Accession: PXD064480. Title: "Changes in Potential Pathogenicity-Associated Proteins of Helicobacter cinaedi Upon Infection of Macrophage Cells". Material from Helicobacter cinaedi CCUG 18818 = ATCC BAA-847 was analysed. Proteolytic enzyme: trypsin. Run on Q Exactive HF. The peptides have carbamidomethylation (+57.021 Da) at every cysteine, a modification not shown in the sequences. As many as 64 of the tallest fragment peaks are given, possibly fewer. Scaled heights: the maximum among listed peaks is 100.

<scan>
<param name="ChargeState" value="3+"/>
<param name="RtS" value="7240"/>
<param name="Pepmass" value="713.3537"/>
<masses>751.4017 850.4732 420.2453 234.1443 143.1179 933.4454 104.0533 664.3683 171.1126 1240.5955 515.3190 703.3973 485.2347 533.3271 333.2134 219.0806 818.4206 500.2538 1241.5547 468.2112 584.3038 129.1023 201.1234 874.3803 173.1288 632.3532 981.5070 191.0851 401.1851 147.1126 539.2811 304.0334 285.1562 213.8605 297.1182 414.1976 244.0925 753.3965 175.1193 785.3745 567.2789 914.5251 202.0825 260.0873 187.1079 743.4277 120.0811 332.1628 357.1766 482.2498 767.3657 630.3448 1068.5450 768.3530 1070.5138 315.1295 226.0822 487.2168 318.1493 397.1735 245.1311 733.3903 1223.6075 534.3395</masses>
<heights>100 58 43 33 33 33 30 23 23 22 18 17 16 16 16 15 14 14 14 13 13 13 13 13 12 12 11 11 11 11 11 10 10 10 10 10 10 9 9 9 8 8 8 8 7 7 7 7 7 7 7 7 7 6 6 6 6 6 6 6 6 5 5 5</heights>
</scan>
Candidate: GLENAVNSLGDSMVSMLSVSK
Estimated confidence: 0.99
Modified residues: none
Monoisotopic mass: 2137.0395 Da
Precursor error: -0.1 ppm
Share of listed intensity explained: 76%
Bonds covered: 16 of 20
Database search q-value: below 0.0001
Neutral mass: 2137.039 Da
Fragment annotation:
751.4017,y7
850.4732,y8
420.2453,y4
234.1443,y2
143.1179,a2
104.0533,imm(M)
664.3683,y6
171.1126,b2
1240.5955,y12
515.3190,y5-H2O
485.2347,b5
533.3271,y5
333.2134,y3
219.0806,internal-SM
468.2112,b5-NH3
584.3038,b6
129.1023,y1-H2O
201.1234,internal-SL
173.1288,internal-SL-CO
981.5070,y9
191.0851,internal-SM-CO
147.1126,y1
285.1562,internal-NAV
297.1182,internal-ENA-H2O
414.1976,b4
244.0925,internal-EN
785.3745,b8
567.2789,b6-NH3
202.0825,internal-NS
260.0873,internal-GDS
187.1079,internal-VS
332.1628,internal-SML
357.1766,internal-LEN
482.2498,y9-H2O^2
767.3657,b8-H2O
1068.5450,y10
768.3530,b8-NH3
1070.5138,b11
315.1295,internal-ENA
226.0822,internal-EN-H2O
318.1493,internal-SMV
397.1735,b4-NH3
245.1311,internal-ML
733.3903,y7-H2O